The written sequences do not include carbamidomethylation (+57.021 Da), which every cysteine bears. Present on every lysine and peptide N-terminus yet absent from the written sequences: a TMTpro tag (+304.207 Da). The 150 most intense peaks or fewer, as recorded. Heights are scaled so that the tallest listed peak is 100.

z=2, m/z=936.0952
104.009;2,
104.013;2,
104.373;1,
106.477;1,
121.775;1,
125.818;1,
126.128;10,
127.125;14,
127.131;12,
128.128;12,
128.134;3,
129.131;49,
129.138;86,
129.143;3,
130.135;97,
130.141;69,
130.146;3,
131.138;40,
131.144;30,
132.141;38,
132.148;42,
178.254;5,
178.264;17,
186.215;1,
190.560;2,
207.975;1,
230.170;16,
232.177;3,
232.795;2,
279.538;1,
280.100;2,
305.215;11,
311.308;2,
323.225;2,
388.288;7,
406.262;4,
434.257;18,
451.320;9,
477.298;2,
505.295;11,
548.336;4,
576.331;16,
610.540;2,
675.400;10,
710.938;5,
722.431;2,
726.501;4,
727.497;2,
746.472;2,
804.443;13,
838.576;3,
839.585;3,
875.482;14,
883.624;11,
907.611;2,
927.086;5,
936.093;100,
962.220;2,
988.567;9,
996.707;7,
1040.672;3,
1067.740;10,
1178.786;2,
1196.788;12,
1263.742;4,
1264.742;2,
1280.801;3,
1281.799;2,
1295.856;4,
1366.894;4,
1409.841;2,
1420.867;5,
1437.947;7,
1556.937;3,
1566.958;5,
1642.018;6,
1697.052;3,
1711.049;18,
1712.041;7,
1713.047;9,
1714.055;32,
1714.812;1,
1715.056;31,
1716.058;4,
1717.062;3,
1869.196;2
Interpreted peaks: 936.093 [prec++], 130.135 [reporter], 129.138 [reporter], 130.141 [reporter], 129.131 [reporter], 132.148 [reporter], 131.138 [reporter], 132.141 [reporter], 131.144 [reporter], 434.257 [b1], 576.331 [b3], 875.482 [b6], 127.125 [reporter], 804.443 [b5], 127.131 [reporter], 1196.788 [y5], 128.128 [reporter], 883.624 [y2], 505.295 [b2], 305.215 [whole tag], 1067.740 [y4], 126.128 [reporter], 675.400 [b4], 988.567 [b7], 451.320 [y1], 996.707 [y3], 927.086 [prec-H2O++], 1420.867 [b8], 710.938 [b8++], 1295.856 [y6], 1366.894 [y7], 406.262 [a1], 548.336 [a3], 128.134 [reporter], 129.143 [reporter], 130.146 [reporter], 477.298 [a2], 746.472 [EALK internal], 1178.786 [y5-H2O]
Peptide: EAAVEALKK
Assignment confidence: high, 99%
Mods: only the fixed ones | Matched intensity: 77% | Bond coverage: 8 of 8 | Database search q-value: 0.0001 | Protein match: NAD(P)H dehydrogenase [quinone] 1 (Nqo1, Q64669) | Organism: Mus musculus | Precursor neutral mass: 1870.176 Da

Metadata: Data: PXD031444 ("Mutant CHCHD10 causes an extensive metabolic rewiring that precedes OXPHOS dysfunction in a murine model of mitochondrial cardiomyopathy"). This sample is of Mus musculus origin. Experimental condition: material: heart. Peptides were generated by digestion with trypsin. Fragment spectra were generated by HCD and measured on Orbitrap Fusion Lumos.